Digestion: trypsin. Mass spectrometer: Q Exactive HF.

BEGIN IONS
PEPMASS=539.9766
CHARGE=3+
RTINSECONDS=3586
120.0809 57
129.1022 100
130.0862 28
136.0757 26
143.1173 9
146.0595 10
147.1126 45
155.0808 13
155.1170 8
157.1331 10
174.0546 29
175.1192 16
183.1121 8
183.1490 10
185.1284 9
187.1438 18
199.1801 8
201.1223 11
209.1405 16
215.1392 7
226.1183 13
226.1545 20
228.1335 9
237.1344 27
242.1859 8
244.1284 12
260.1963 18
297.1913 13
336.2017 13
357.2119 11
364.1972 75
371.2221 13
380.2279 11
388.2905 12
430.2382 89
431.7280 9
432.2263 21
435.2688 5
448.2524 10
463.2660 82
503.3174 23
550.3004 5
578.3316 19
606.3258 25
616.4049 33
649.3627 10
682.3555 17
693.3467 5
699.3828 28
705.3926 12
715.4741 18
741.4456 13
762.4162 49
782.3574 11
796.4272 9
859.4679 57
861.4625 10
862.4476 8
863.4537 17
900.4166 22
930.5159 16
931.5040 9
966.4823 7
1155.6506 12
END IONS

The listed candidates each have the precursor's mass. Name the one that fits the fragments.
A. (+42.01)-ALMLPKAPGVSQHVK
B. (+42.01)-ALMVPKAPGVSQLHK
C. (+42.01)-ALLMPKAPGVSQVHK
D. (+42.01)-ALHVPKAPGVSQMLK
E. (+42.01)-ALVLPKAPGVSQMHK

Final answer: D, (+42.01)-ALHVPKAPGVSQMLK.

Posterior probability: 99%
Fragment annotation: 129.1022 -> y1-H2O, 130.0862 -> y1-NH3, 147.1126 -> y1, 155.0808 -> PG internal, 209.1405 -> HV-CO internal, 226.1183 -> APG internal, 226.1545 -> PK internal, 237.1344 -> HV internal, 242.1859 -> y2-H2O, 244.1284 -> GVS internal, 260.1963 -> y2, 297.1913 -> PKA internal, 336.2017 -> a3, 364.1972 -> b3, 371.2221 -> b7-H2O(2+), 380.2279 -> b7(2+), 430.2382 -> y8(2+), 435.2688 -> a4, 463.2660 -> b4, 578.3316 -> y11(2+), 606.3258 -> y5, 705.3926 -> y6, 741.4456 -> b7-H2O, 762.4162 -> y7, 859.4679 -> y8, 1155.6506 -> y11